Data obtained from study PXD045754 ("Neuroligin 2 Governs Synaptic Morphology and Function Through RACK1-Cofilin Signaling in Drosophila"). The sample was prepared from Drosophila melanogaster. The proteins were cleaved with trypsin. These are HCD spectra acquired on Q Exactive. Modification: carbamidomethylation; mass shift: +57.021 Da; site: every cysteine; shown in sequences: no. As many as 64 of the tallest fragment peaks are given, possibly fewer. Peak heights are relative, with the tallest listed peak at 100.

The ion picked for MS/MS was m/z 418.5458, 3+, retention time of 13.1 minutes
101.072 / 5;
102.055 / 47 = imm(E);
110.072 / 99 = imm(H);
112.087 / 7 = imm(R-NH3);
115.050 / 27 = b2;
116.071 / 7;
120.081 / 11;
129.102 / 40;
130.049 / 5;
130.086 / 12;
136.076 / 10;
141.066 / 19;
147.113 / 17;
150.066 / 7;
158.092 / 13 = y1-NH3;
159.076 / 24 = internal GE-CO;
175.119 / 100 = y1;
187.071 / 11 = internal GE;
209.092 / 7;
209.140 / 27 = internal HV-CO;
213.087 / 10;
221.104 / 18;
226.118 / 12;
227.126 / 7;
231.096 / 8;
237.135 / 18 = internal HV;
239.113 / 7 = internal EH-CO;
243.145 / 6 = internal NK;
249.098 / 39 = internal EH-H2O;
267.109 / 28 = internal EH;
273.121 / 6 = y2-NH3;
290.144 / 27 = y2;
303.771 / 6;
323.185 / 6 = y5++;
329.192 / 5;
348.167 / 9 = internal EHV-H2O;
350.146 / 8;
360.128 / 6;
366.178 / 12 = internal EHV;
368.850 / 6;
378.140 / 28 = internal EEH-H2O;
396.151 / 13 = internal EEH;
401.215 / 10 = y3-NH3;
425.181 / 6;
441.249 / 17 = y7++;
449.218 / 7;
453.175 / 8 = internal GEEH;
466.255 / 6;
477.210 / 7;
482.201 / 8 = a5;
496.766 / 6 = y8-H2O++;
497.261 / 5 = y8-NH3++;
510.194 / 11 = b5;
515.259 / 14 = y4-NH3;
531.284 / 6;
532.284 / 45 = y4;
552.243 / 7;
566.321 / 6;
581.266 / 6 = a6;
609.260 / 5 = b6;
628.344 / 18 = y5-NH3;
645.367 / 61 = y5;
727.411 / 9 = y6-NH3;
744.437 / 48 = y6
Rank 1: GGEEHVLNKDR (99%)
Molecular formula: C51H84N18O19 | Error: -0.4 ppm | Taxon: Drosophila melanogaster | Order not fixed by the main ion series: N8-K9